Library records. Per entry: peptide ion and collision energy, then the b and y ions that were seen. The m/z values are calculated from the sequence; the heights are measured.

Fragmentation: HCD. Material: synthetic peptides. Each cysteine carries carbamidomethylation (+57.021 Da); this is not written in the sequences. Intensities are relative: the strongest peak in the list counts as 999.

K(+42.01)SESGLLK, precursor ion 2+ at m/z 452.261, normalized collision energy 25
147.113 = 270 y1; 258.145 = 300 b2; 260.197 = 170 y2; 373.281 = 10 y3; 387.187 = 110 b3;
430.302 = 80 y4; 474.219 = 50 b4; 517.334 = 250 y5; 531.241 = 10 b5; 644.325 = 90 b6;
646.377 = 689 y6; 733.409 = 999 y7; 757.409 = 60 b7

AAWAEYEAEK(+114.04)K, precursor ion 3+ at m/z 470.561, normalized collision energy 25
143.081 = 519 b2; 147.113 = 290 y1; 295.169 = 90 y4++; 329.161 = 250 b3; 389.251 = 370 y2;
400.198 = 140 b4; 441.222 = 210 y6++; 505.743 = 100 y7++; 518.293 = 470 y3; 529.241 = 200 b5;
541.262 = 440 y8++; 589.330 = 929 y4; 634.301 = 999 y9++; 669.820 = 150 y10++; 692.304 = 150 b6;
718.373 = 500 y5; 821.346 = 70 b7; 881.436 = 450 y6; 1010.479 = 340 y7; 1081.516 = 200 y8

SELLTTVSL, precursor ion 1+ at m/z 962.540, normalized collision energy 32
217.082 = 400 b2; 219.134 = 90 y2; 318.202 = 40 y3; 330.166 = 999 b3; 443.250 = 380 b4;
520.298 = 20 y5; 544.298 = 130 b5; 645.345 = 50 b6; 744.414 = 20 b7; 831.446 = 10 b8

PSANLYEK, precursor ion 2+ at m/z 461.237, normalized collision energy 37
147.113 = 645 y1; 185.092 = 406 b2; 256.129 = 135 b3; 276.155 = 489 y2; 370.172 = 624 b4;
439.219 = 999 y3; 483.256 = 364 b5; 552.303 = 343 y4; 646.320 = 21 b6; 666.346 = 208 y5;
737.383 = 323 y6; 824.415 = 853 y7

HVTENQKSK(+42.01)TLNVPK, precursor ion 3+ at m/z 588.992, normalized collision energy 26
147.113 = 20 y1; 237.135 = 350 b2; 244.166 = 500 y2; 291.138 = 10 b5++; 338.182 = 20 b3;
343.234 = 20 y3; 457.277 = 20 y4; 462.730 = 40 b8++; 464.777 = 30 y8++; 467.225 = 40 b4;
528.824 = 40 y9++; 547.783 = 40 b9++; 570.361 = 30 y5; 581.268 = 60 b5; 598.307 = 50 b10++;
649.875 = 80 y11++; 654.849 = 50 b11++; 671.409 = 60 y6; 709.326 = 130 b6; 711.870 = 130 b12++;
714.396 = 30 y12++; 761.405 = 310 b13++; 764.920 = 999 y13++; 814.454 = 280 y14++; 837.421 = 40 b7;
841.514 = 60 y7; 928.546 = 180 y8; 1056.641 = 10 y9

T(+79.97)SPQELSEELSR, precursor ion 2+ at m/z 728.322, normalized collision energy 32
175.119 = 90 y1; 262.151 = 60 y2; 375.235 = 50 y3; 504.278 = 90 y4; 545.772 = 30 y9++;
594.299 = 789 y10++; 633.320 = 90 y5; 637.815 = 100 y11++; 720.352 = 380 y6; 833.436 = 390 y7;
962.479 = 410 y8; 1090.537 = 999 y9; 1187.590 = 190 y10; 1274.622 = 140 y11

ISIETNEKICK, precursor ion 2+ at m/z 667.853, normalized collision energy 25
147.113 = 110 y1; 201.123 = 300 b2; 307.143 = 290 y2; 314.207 = 60 b3; 420.228 = 100 y3;
443.250 = 120 b4; 446.731 = 50 y7++; 511.253 = 190 y8++; 544.298 = 20 b5; 548.323 = 140 y4;
567.795 = 969 y9++; 594.800 = 30 b10++; 611.311 = 999 y10++; 658.341 = 50 b6; 677.365 = 100 y5;
787.383 = 50 b7; 791.408 = 240 y6; 892.456 = 519 y7; 915.478 = 50 b8; 1021.498 = 539 y8;
1028.562 = 170 b9; 1134.582 = 250 y9; 1188.593 = 90 b10; 1221.614 = 120 y10

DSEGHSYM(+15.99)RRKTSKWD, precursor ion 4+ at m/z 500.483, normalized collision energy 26
134.045 = 30 y1; 203.066 = 190 b2; 320.124 = 30 y2; 332.109 = 20 b3; 491.914 = 60 y11+++;
537.600 = 150 y12+++; 556.607 = 919 y13+++; 560.602 = 40 b14+++; 599.621 = 999 y14+++; 622.629 = 70 b15+++;
628.632 = 260 y15+++; 737.367 = 20 y11++

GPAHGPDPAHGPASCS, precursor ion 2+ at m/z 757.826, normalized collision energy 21
363.178 = 170 b4; 420.199 = 100 b5; 521.202 = 70 y5; 578.224 = 160 y6; 581.773 = 120 b13++;
625.289 = 80 b14++; 632.279 = 999 b7; 645.270 = 290 y13++; 680.789 = 90 y14++; 705.304 = 310 b15++;
800.369 = 100 b9; 883.373 = 969 y9; 937.427 = 140 b10; 994.449 = 90 b11; 1095.452 = 110 y11;
1152.474 = 200 y12

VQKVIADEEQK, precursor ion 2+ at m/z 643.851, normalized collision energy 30
147.113 = 170 y1; 228.134 = 799 b2; 275.171 = 170 y2; 356.229 = 210 b3; 404.214 = 70 y3;
455.298 = 460 b4; 530.288 = 509 y9++; 533.257 = 200 y4; 568.382 = 110 b5; 570.798 = 669 b10++;
594.317 = 120 y10++; 639.419 = 30 b6; 648.284 = 200 y5; 719.321 = 549 y6; 754.446 = 40 b7;
832.405 = 999 y7; 883.488 = 30 b8; 931.473 = 839 y8; 1012.531 = 80 b9; 1059.568 = 729 y9;
1140.589 = 20 b10; 1187.627 = 20 y10

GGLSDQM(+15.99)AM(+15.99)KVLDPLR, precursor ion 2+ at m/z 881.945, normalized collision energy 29
175.119 = 100 y1; 228.134 = 30 b3; 315.166 = 20 b4; 385.256 = 999 y3; 430.193 = 20 b5;
500.283 = 90 y4; 558.252 = 20 b6; 613.367 = 110 y5; 667.352 = 60 y11++; 705.287 = 20 b7;
712.435 = 100 y6; 724.865 = 20 y12++; 768.381 = 50 y13++; 776.324 = 10 b8; 824.923 = 10 y14++;
840.530 = 70 y7; 1051.455 = 10 b10; 1058.603 = 60 y9; 1150.523 = 20 b11; 1205.638 = 30 y10;
1263.607 = 20 b12; 1378.634 = 130 b13

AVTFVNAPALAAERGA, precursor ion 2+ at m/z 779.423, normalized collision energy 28
171.113 = 111 b2; 272.160 = 185 b3; 419.229 = 185 b4; 428.238 = 111 y9++; 503.257 = 74 y5;
518.297 = 111 b5; 687.378 = 37 y7; 703.377 = 148 b7; 734.899 = 37 b15++; 855.468 = 999 y9;
926.505 = 296 y10; 1040.548 = 666 y11; 1139.617 = 259 y12; 1286.685 = 37 y13; 1387.733 = 74 y14